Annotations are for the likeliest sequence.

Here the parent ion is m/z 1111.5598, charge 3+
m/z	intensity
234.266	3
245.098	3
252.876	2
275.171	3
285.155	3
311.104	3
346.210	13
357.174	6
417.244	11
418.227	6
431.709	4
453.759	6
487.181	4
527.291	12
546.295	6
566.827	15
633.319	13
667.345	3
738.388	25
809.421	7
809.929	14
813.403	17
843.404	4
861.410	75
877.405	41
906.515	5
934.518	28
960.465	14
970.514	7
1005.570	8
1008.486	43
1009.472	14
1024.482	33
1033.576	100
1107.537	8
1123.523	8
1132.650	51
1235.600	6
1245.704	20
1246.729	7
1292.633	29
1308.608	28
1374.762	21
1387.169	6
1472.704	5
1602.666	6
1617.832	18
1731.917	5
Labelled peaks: [(275.171, "y2"), (346.210, "y3"), (417.244, "y4"), (546.295, "y5"), (633.319, "y6"), (861.410, "y8"), (1008.486, "y9"), (1107.537, "y10"), (1235.600, "y11"), (1292.633, "y12"), (527.291, "b5"), (738.388, "b7"), (418.227, "b8++"), (934.518, "b9"), (1033.576, "b10"), (1132.650, "b11"), (566.827, "b11++"), (1374.762, "b13"), (1617.832, "b15"), (809.421, "b15++"), (843.404, "y8-H2O"), (906.515, "a9"), (285.155, "internal-GQV"), (311.104, "internal-M(ox)Y"), (357.174, "internal-LEN")]
Candidates, best first: {"AAIRDPNPVVVLENELM(ox)YGQVFPMSEAAQK": "high"}
Modifications: oxidation on M17
Molecular formula: C147H234N38O46S2
Theoretical neutral mass: 3331.6581 Da
Precursor error: -0.2 ppm
Bonds covered: 18 of 29
Source protein: Pyruvate dehydrogenase E1 component subunit beta (SMACR_01215, A0A8S8ZN94)
Protein positions: 208-237
Species: Sordaria macrospora
Order not shown by the fragments: A1-D5, P6-N7, L12-E13, N14-E15, L16-Y18, P23-M24, Q29-K30

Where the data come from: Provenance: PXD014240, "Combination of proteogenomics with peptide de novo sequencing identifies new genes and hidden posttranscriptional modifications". The origin of the sample is Sordaria macrospora. Recorded for this sample: strain: R19027 (wild type); genotype: wild type; genome: PRJNA391581; material: mycelium; time: 7 days; medium: BMM liquid medium; method: trypsin digestion, pH 8. Peptides were produced with trypsin as the protease.